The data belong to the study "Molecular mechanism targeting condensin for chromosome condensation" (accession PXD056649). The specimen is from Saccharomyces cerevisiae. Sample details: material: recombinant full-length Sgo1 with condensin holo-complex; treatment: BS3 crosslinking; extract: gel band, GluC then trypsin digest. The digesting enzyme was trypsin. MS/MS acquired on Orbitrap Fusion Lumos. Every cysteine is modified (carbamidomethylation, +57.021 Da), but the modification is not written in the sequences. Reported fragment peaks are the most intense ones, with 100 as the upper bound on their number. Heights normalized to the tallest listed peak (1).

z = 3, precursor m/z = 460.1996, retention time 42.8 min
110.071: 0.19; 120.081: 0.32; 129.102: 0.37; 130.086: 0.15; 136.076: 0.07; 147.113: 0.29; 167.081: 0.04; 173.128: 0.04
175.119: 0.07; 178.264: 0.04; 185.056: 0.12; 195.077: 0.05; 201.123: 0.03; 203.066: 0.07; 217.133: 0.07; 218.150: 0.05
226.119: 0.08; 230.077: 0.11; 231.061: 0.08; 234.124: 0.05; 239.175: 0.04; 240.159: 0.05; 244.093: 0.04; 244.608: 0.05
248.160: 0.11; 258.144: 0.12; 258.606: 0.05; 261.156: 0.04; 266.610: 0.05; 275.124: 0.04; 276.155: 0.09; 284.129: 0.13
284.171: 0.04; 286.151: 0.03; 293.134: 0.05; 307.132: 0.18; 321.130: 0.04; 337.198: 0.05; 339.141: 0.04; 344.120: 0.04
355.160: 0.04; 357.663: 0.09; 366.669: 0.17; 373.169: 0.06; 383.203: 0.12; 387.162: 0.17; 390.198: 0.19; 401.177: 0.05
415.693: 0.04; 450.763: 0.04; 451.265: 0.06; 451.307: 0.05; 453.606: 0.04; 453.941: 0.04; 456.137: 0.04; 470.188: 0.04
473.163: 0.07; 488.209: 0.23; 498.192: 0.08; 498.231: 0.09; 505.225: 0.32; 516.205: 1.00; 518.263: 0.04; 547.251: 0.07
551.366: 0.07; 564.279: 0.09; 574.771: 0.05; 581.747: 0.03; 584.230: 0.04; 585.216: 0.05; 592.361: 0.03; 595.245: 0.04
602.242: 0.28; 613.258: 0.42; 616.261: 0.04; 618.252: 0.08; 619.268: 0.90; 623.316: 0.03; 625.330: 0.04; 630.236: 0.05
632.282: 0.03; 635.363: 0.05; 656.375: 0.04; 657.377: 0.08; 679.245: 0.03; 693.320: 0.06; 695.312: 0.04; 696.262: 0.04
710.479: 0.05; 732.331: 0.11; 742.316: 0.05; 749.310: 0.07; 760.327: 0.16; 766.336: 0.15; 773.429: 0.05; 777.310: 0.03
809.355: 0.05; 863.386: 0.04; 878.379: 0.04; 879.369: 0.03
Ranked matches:
* DDREPFNDNEK, almost certain, 99%
Modified residues: none
Calculated monoisotopic mass: 1377.5797 Da
Matched intensity: 65%
Source protein: Protein WHI4 (WHI4, Q07655)
Marked peaks:
120.08  F immonium
129.10  y_1-H2O
130.09  y_1-NH3
147.11  y_1
203.07  a_2
230.08  internal ND
231.06  b_2
244.09  internal NE
258.14  y_2-H2O
258.61  b_4++
276.16  y_2
286.15  internal RE
307.13  b_5++
344.12  internal NDN
373.17  y_3-NH3
383.20  internal REP
387.16  b_3
390.20  y_3
401.18  internal DRE
473.16  internal NDNE
488.21  y_8-NH3++
498.19  b_4-H2O
498.23  internal DREP
505.23  y_4
516.21  b_4
574.77  y_9++
595.25  b_5-H2O
602.24  y_5-NH3
613.26  b_5
619.27  y_5
632.28  y_10++
732.33  a_6
742.32  b_6-H2O
749.31  y_6-NH3
760.33  b_6
766.34  y_6
863.39  y_7